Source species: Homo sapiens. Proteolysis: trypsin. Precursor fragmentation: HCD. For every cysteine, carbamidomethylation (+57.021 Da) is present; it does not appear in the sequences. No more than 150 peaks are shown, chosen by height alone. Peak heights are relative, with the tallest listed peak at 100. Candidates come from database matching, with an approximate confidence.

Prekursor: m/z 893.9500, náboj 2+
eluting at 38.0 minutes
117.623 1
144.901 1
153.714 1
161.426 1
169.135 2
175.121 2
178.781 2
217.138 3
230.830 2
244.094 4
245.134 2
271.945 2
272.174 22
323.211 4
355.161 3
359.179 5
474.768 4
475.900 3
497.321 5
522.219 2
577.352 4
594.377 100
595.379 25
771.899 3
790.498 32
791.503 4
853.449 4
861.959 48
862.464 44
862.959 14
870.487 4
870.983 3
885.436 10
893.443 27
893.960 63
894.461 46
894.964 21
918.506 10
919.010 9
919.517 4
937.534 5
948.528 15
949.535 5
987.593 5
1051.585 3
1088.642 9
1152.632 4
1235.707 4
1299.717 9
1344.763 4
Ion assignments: y1 = 175.121 | y2 = 272.174 | y4 = 497.321 | y5 = 594.377 | y7 = 790.498 | y8 = 937.534 | y9 = 1051.585 | y10 = 1152.632 | y13^2 = 771.899 | b2 = 245.134 | b3 = 359.179 | y5-NH3 = 577.352 | y11-CH4SO = 1235.707 | a2 = 217.138 | parent-CH4SO^2 = 861.959 | parent^2 = 893.960 | int NE = 244.094 | int PPK = 323.211 | y5+i = 595.379 | y7+i = 791.503 | parent-CH4SO^2+i = 862.464 | parent-CH4SO^2+2i = 862.959 | parent^2+i = 894.461 | parent^2+2i = 894.964
Match: LMNEFTNM[Oxidation]PVPPKPR (high, 90%)
PTMs: oxidation on M8 | Chemical formula: C79H127N21O22S2 | Monoisotopic mass: 1785.8906 Da | Mass error: -2.9 ppm | Source protein: Ubiquitin carboxyl-terminal hydrolase 10 (USP10, Q14694) | Location: 468-482 | Neutral mass: 1785.885 Da | Residues the ladder does not order: L1-M2, E4-F5, P9-V10, P12-K13